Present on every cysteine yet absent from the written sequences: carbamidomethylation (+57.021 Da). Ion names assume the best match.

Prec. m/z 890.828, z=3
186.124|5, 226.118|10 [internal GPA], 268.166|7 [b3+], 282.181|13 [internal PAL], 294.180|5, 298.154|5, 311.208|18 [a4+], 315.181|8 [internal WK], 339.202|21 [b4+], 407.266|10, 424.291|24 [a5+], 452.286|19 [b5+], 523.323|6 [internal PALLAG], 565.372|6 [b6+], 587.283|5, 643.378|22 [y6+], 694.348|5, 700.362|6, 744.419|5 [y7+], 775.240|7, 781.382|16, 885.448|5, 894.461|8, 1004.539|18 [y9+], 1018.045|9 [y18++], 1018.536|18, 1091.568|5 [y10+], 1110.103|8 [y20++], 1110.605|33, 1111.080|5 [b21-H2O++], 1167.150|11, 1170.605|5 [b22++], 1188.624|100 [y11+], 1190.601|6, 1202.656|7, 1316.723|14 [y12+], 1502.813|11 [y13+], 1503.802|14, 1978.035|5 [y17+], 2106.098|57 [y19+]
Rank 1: LGPALLAGNTFIWKPSPYTPNTALK (0.99)
PTMs: none
Molecular formula: C127H196N30O33
Theoretical neutral mass: 2669.4581 Da
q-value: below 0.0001
Protein match: aldehyde dehydrogenase (NAD(+)) (SMACR_07270, A0A8S8ZUA3)
Protein positions: 164-188
Measured neutral mass: 2669.462 Da
Order not fixed by the main ion series: L1-P3, N9-I12, P17-Y18, P20-T22, A23-K25

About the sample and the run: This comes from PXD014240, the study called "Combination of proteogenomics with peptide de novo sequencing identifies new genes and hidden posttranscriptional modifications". Sampled organism(s): Sordaria macrospora. Enzymatic digestion was performed using trypsin.